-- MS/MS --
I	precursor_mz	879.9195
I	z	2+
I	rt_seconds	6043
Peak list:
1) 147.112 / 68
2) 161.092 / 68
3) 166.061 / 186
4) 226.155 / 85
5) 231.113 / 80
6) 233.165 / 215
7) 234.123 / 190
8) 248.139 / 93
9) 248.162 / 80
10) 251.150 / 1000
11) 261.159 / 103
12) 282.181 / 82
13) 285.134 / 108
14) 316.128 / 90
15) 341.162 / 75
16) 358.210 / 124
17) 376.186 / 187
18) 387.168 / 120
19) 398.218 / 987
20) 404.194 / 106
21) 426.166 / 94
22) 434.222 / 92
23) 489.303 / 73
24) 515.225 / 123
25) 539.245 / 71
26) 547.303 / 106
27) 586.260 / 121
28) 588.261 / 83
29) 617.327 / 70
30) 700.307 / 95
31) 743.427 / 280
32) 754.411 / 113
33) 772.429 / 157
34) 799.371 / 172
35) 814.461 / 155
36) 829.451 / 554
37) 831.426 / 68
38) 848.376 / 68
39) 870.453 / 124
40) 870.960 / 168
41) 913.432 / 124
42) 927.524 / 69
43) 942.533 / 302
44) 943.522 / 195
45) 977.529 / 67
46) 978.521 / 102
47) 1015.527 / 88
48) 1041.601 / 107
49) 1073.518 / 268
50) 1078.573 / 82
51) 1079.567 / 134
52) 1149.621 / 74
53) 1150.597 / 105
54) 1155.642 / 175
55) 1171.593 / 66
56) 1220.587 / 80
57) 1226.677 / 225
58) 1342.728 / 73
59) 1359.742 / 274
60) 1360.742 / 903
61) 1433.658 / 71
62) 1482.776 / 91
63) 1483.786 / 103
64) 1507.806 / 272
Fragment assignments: [(161.092, "y2"), (588.261, "y6"), (848.376, "y8"), (1073.518, "y10"), (1220.587, "y11"), (261.159, "b2"), (376.186, "b3"), (539.245, "b4"), (233.165, "a2")]
Candidates:
- LFDYFPKPYPNSEAA 90%
Mods: none
Chemical formula: C85H115N17O24
Error: -3.2 ppm
Explained intensity: 10%
Backbone bonds with an ion: 7 of 14
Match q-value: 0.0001
Source protein: Cytochrome c1, heme protein, mitochondrial (CYC1, P08574)
Protein positions: 171-185
Measured neutral mass: 1757.824 Da

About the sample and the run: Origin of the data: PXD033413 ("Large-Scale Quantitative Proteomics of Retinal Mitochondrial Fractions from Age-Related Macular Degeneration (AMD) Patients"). The biological material was derived from Homo sapiens. Sample conditions: material: retinal pigment epithelium, organelle-enriched fraction; clinical group: early AMD (Minnesota Grading System stage 2). Digestion protease: trypsin. The experiment used Orbitrap Fusion Lumos as its mass spectrometer.